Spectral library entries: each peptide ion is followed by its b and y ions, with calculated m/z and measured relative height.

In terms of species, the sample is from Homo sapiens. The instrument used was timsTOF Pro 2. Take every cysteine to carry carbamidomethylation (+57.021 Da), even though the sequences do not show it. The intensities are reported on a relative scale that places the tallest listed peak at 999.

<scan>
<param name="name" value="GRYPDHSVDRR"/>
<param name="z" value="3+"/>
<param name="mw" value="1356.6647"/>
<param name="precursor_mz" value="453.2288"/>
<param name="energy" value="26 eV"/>
<moz>273.161 316.677 331.220 363.670 377.193 385.207 407.186 442.720 474.246 491.247 514.233 545.315 572.778 589.273 592.284 632.347 726.332 884.433 1027.459</moz>
<h>283 209 294 325 325 476 256 263 85 387 155 97 267 999 197 139 147 93 108</h>
<annotation>"y4 2+" "y5 2+" "y2" "b6 2+" "b3" "y6 2+" "b7 2+" "y7 2+" "b4" "y8 2+" "b9 2+" "y4" "y9 2+" "b5" "b10 2+" "y5" "b6" "y7" "b9"</annotation>
</scan>

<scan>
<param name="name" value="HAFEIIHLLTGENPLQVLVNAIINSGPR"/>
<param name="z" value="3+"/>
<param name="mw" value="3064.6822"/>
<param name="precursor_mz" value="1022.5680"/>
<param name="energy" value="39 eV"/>
<moz>329.193 530.268 588.332 598.298 643.352 681.364 711.382 738.386 756.436 786.912 795.970 827.473 907.483 941.516 957.018 1013.560 1040.585 1063.094 1074.609 1120.115 1153.669 1155.634 1175.657 1325.739 1380.796 1397.766 1475.764 1493.880 1590.933</moz>
<h>652 180 541 846 180 791 333 486 347 180 680 153 319 749 999 805 555 153 361 305 139 680 597 153 180 139 166 153 291</h>
<annotation>"y3" "y5" "b10 2+" "b5" "y6" "b12 2+" "b6" "b13 2+" "y7" "b14 2+" "y15 2+" "y8" "b16 2+" "y9" "b17 2+" "b18 2+" "y10" "b19 2+" "b9" "b20 2+" "y11" "b21 2+" "b10" "b24 2+" "y13" "b26 2+" "b13" "y14" "y15"</annotation>
</scan>

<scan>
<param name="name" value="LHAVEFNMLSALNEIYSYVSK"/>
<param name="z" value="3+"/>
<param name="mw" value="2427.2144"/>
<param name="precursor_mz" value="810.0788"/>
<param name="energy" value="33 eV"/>
<moz>234.145 322.187 333.213 406.208 421.256 471.729 494.753 496.277 528.271 550.298 551.774 571.787 583.309 607.305 608.316 663.847 697.367 720.869 743.893 746.372 785.390 809.413 811.410 841.932 859.456 866.435 942.450 966.980 988.499 1048.511 1055.534 1102.542 1142.566 1213.603 1215.626 1286.663 1326.688 1373.695</moz>
<h>96 346 115 547 240 999 461 211 538 259 403 288 672 259 586 500 768 259 230 884 471 269 864 269 960 106 538 307 230 509 471 461 106 221 96 413 384 106</h>
<annotation>"y2" "b3" "y3" "b7 2+" "b4" "b8 2+" "y8 2+" "y4" "b9 2+" "b5" "y9 2+" "b10 2+" "y5" "b11 2+" "y10 2+" "b12 2+" "b6" "b13 2+" "y13 2+" "y6" "b14 2+" "y14 2+" "b7" "b15 2+" "y7" "y15 2+" "b8" "b17 2+" "y8" "b18 2+" "b9" "y9" "b10" "b11" "y10" "y11" "b12" "y12"</annotation>
</scan>

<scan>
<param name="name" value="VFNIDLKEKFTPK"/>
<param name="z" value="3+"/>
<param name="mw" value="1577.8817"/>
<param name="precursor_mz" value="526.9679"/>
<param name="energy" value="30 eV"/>
<moz>244.166 345.213 361.187 439.261 474.271 492.282 495.803 544.311 553.316 589.298 609.858 620.377 666.880 702.382 740.414 749.419 877.514 990.598 1087.615 1105.625 1218.709 1234.683</moz>
<h>432 621 391 621 149 405 540 999 526 797 648 797 459 149 351 729 878 364 149 351 270 135</h>
<annotation>"y2" "y3" "b3" "y7 2+" "b4" "y4" "y8 2+" "b9 2+" "y9 2+" "b5" "y10 2+" "y5" "y11 2+" "b6" "y12 2+" "y6" "y7" "y8" "b9" "y9" "y10" "b10"</annotation>
</scan>